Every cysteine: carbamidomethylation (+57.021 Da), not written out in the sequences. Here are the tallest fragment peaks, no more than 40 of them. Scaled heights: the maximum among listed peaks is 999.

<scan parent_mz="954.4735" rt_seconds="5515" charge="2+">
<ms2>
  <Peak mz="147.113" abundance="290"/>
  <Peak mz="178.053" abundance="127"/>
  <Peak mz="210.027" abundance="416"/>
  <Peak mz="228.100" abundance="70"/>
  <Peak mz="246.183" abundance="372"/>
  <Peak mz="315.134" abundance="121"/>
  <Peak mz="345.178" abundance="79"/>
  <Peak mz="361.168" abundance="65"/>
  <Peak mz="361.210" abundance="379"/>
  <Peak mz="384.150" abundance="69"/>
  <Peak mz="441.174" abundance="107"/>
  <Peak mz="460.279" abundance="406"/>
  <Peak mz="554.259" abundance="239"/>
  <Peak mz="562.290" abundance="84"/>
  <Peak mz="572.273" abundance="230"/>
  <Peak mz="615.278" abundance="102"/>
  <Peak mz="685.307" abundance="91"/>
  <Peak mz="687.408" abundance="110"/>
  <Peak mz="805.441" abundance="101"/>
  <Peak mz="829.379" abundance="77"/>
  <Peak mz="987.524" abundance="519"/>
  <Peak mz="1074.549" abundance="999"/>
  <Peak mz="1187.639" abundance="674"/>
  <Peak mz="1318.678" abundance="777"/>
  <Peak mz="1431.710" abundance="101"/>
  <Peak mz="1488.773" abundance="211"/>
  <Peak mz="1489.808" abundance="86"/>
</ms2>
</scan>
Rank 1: GSTSSGLMLSGDQNIVDVK
How sure: confident
Alternatives: none in contention
Modified residues: none
Calculated mass: 1906.9306 Da
Precursor error: +1.0 ppm
Intensity explained: 76%
Cleavages seen: 10 of 18
Fragment assignments: 147.113 (y1); 228.100 (b3-H2O); 246.183 (y2); 315.134 (b4-H2O); 345.178 (SSGL internal); 361.210 (y3); 460.279 (y4); 572.273 (b7-H2O); 687.408 (y6); 987.524 (y9); 1074.549 (y10); 1187.639 (y11); 1318.678 (y12); 1488.773 (y14)

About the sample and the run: The protease here was trypsin. Source instrument: Q Exactive.